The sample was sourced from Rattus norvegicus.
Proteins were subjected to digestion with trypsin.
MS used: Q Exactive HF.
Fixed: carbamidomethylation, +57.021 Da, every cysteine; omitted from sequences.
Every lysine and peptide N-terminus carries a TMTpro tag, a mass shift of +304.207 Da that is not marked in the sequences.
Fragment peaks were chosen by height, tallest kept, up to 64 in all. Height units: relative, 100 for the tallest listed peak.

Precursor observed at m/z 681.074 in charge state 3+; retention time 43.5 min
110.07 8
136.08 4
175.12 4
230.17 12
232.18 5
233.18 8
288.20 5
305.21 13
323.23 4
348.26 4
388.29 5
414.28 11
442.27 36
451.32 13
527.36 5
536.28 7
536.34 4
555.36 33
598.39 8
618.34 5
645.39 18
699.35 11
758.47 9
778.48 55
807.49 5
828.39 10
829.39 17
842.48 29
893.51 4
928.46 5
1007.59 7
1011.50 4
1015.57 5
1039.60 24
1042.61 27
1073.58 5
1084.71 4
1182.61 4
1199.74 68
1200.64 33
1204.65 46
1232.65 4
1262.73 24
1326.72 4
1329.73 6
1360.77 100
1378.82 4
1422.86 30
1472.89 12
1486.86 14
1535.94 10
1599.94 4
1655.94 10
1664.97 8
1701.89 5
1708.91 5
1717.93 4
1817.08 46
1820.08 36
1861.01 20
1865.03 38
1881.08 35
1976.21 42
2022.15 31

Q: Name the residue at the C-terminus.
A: Lysine, written K.

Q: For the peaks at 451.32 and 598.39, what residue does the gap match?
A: Delta = 147.07; match: phenylalanine (F) (residue mass 147.07).

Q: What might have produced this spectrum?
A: HLPKDPM[+15.9949]FK (0.99)

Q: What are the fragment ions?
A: 1199.74 b5, 778.48 y4-64, 442.27 b1, 555.36 b2, 1422.86 y7-64, 842.48 y4, 645.39 int(PKD), 1486.86 y7, 451.32 y1, 305.21 intact tag, 414.28 a1, 1535.94 y8-64, 758.47 int(LPKD), 598.39 y2, 110.07 Imm-H, 527.36 a2, 893.51 y5-64, 1084.71 b4, 1599.94 y8

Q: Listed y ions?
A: y1, y2, y4, y7 and y8.

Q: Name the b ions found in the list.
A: b1, b2, b4 and b5.